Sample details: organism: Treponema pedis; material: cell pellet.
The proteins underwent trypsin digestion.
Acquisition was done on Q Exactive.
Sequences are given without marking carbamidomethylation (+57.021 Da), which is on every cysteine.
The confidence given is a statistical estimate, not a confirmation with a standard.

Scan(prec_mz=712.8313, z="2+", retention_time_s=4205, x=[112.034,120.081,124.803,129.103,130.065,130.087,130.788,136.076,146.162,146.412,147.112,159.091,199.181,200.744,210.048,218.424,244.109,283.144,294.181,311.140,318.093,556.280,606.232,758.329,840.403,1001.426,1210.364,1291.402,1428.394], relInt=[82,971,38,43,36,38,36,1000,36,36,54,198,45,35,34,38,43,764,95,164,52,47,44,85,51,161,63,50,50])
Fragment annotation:
  147.112 y1 +K
  294.181 y2 +F
  556.280 y4 +DF
  758.329 y6 +SD
  1001.426 y8 +GW
  311.140 b2 +FY
  129.103 y1-H2O
  130.087 y1-NH3
  283.144 a2
  244.109 int GW
  318.093 int SDD
  120.081 immonium F
  136.076 immonium Y
  159.091 immonium W
Best candidate: FYLGWSDDFFK (prob. 0.99)
Elemental formula: C72H89N13O18 | Monoisotopic mass: 1423.6449 Da | Share of listed intensity explained: 85% | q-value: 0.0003 | Protein: Ribosomal RNA small subunit methyltransferase H (mraW, S6A1E2) | Protein positions: 75-85 | Measured neutral mass: 1423.648 Da | Order taken from the database: F1-Y2, G4-W5, S6-D7, D8-F9